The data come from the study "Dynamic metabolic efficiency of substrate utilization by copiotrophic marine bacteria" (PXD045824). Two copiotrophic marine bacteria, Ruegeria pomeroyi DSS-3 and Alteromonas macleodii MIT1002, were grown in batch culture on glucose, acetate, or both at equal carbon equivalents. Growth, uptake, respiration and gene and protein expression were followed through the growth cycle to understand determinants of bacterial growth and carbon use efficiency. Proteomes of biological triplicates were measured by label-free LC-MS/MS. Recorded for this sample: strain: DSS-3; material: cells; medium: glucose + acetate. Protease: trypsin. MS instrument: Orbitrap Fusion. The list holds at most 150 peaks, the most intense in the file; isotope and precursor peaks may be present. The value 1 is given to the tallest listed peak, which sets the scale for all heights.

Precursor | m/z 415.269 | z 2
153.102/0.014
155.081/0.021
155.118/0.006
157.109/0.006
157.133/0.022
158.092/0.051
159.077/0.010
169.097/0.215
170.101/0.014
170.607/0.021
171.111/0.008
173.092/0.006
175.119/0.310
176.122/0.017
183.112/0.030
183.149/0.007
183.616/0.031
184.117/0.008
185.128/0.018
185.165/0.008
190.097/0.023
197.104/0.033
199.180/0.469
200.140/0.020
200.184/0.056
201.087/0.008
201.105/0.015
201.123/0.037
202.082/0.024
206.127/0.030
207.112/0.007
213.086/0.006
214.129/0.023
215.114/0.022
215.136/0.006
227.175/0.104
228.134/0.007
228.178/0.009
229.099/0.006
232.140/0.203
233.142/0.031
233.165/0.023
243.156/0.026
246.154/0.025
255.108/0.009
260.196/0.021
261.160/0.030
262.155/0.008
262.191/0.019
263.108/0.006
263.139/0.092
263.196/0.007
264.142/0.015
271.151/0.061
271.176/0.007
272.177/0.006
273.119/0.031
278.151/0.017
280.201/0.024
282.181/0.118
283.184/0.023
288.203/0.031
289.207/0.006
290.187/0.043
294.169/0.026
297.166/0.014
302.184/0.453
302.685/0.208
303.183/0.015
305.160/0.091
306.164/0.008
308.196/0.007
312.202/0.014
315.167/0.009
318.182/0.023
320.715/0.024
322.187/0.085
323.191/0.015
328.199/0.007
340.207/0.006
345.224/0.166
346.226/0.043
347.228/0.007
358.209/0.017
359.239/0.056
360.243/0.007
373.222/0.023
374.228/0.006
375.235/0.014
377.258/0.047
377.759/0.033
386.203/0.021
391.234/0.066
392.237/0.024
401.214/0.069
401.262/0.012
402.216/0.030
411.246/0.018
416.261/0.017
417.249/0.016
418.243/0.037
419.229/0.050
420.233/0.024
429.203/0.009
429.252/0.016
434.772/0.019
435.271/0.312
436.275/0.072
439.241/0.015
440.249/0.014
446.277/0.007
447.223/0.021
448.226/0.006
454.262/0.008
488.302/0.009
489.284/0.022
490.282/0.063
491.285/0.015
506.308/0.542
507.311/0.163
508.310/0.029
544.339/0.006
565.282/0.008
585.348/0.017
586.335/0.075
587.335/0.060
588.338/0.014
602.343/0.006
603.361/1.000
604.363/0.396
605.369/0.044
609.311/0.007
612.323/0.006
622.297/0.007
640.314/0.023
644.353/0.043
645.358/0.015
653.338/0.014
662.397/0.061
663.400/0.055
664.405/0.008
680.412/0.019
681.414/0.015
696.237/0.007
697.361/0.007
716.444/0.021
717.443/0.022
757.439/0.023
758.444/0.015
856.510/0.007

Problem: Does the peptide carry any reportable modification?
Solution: The answer is no.

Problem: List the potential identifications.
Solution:
- ILPALFR: 99%

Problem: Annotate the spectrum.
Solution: 175.12 -> y1; 322.19 -> y2; 435.27 -> y3; 506.31 -> y4; 603.36 -> y5; 302.18 -> y5++; 716.44 -> y6; 227.18 -> b2; 157.11 -> y1-H2O; 158.09 -> y1-NH3; 305.16 -> y2-NH3; 418.24 -> y3-NH3; 489.28 -> y4-NH3; 586.34 -> y5-NH3; 377.26 -> b4-H2O; 199.18 -> a2; 157.13 -> int AL-CO; 169.10 -> int PA; 185.13 -> int AL; 233.17 -> int LF-CO; 261.16 -> int LF; 282.18 -> int LPA; 429.25 -> int PALF; 170.10 -> int PA isotope; 176.12 -> y1 isotope; 200.18 -> a2 isotope; 228.18 -> b2 isotope; 283.18 -> int LPA isotope; 302.69 -> y5++ isotope; 306.16 -> y2-NH3 isotope; 323.19 -> y2 isotope; 436.28 -> y3 isotope; 507.31 -> y4 isotope; 508.31 -> y4 2nd isotope; 604.36 -> y5 isotope; 605.37 -> y5 2nd isotope

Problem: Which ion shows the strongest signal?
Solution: The m/z 603.361 peak is y5, meaning the last 5 residues (PALFR), charge 1+.

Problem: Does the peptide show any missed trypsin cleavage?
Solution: None present.